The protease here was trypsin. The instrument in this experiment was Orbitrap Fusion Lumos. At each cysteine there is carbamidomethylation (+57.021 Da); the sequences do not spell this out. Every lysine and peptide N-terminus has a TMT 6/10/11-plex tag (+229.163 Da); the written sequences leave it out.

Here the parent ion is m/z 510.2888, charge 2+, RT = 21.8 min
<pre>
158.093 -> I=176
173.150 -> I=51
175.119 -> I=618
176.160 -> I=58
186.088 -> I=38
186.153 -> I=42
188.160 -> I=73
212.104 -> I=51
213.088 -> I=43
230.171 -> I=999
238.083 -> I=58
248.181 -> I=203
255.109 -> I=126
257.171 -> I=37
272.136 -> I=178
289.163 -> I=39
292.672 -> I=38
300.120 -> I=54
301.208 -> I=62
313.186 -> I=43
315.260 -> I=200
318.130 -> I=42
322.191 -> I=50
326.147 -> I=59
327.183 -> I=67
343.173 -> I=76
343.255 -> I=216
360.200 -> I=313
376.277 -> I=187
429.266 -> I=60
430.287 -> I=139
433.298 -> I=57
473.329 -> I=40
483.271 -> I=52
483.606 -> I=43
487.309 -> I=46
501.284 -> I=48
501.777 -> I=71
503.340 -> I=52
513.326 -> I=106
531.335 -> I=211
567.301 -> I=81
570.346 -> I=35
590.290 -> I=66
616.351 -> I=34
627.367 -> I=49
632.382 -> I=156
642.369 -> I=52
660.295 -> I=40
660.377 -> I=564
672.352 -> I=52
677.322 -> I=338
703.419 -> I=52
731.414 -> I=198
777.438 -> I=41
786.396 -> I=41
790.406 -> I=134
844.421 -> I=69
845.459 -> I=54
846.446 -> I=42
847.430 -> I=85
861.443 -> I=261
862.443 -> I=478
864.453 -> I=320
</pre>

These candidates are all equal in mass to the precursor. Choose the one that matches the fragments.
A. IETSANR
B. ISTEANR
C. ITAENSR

Candidate B, ISTEANR. Looking at matched b and y ions, we get 8 for A, 11 for B and 4 for C.

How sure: very strong
Marked peaks: y1-NH3 = 158.093, y1 = 175.119, int AN = 186.088, cleaved tag = 230.171, y2-NH3 = 272.136, y2 = 289.163, int STE-H2O = 300.120, a1 = 315.260, int STE = 318.130, y3-NH3 = 343.173, b1 = 343.255, y3 = 360.200, b2 = 430.287, parent-H2O²⁺ = 501.284, parent-NH3²⁺ = 501.777, a3 = 503.340, b3-H2O = 513.326, b3 = 531.335, y5 = 590.290, a4 = 632.382, b4-H2O = 642.369, y6-NH3 = 660.295, b4 = 660.377, y6 = 677.322, a5 = 703.419, b5 = 731.414, b6 = 845.459